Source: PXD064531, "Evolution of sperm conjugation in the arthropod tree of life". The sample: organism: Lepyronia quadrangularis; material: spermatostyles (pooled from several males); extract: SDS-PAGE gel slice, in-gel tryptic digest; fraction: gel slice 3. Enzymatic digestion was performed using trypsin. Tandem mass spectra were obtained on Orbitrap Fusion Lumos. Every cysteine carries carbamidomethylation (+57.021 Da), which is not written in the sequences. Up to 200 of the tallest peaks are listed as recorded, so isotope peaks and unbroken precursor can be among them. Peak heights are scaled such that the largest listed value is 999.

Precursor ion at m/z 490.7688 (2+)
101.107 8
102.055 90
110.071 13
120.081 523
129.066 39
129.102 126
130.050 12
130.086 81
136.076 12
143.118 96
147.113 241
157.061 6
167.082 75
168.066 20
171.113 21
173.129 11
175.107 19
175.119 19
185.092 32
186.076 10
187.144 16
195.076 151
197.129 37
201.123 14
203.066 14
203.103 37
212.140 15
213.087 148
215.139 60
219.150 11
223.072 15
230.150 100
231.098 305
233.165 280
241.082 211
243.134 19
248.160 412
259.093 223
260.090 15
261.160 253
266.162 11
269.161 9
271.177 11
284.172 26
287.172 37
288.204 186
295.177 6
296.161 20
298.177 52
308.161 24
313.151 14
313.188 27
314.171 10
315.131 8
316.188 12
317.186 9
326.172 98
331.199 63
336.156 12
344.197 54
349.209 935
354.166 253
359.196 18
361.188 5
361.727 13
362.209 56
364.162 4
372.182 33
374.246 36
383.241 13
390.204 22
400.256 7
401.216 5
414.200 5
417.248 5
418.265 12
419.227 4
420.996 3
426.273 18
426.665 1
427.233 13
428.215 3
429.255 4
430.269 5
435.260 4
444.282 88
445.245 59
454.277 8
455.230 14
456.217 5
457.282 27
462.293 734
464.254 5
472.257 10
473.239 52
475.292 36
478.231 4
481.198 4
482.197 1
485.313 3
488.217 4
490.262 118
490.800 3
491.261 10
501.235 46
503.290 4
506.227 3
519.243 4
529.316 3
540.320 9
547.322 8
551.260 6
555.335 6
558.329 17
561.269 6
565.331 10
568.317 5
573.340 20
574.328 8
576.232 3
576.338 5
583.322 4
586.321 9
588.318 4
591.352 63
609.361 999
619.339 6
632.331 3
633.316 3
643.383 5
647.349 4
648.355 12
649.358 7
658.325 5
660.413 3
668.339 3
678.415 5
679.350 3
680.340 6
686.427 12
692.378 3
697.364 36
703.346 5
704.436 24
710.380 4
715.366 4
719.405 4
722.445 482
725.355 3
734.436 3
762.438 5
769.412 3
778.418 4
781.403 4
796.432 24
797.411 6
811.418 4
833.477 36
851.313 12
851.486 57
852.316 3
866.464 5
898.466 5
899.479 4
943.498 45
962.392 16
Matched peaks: none
Match: no peptide assigned
Neutral mass: 979.523 Da